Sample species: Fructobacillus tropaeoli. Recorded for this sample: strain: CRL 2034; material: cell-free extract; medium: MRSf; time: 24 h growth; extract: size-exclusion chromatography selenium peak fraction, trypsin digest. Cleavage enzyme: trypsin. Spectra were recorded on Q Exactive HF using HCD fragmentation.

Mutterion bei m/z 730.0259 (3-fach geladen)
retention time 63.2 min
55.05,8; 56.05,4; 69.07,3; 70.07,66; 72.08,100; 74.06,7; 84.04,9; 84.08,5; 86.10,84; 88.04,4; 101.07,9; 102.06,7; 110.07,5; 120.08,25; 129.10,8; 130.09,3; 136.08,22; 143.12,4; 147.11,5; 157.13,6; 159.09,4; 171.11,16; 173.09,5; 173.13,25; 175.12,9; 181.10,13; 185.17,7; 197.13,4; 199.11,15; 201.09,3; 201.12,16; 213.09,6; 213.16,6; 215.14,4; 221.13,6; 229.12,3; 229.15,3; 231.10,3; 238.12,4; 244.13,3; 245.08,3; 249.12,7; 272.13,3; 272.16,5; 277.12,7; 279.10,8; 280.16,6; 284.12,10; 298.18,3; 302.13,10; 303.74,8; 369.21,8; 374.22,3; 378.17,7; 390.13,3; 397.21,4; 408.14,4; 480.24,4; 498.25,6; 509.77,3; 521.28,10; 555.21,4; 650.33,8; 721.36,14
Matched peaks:
175.12  y1+
374.22  y3+
521.28  y4+
650.33  y5+
721.36  y6+
509.77  y9++
231.10  b2+
302.13  b3+
213.09  b2-H2O+
284.12  b3-H2O+
397.21  b4-H2O+
498.25  b5-H2O+
102.06  a1+
143.12  internal VA-CO
171.11  internal VA
173.09  internal TA
173.13  internal TV-CO
181.10  internal PT-H2O
197.13  internal VP
199.11  internal PT
201.09  internal AE
201.12  internal TV
215.14  internal IT
221.13  internal TF-CO
249.12  internal TF
272.16  internal TVA
277.12  internal FE
279.10  internal YD
280.16  internal VPT-H2O
298.18  internal VPT
369.21  internal PTVA
378.17  internal TFE
390.13  internal EYD-H2O
408.14  internal EYD
555.21  internal FEYD
70.07  imm P
72.08  imm V
74.06  imm T
84.04  imm E-H2O
86.10  imm L/I
88.04  imm D
101.07  imm Q
120.08  imm F
136.08  imm Y
Peptide call: ETAITFEYDVPTVAEFQAR selected as M+1
Confidence in the match: 0.90
PTMs: none
Chemical formula: C99H147N23O33
Matched intensity: 86%
Measured neutral mass: 2187.056 Da (M+1 peak)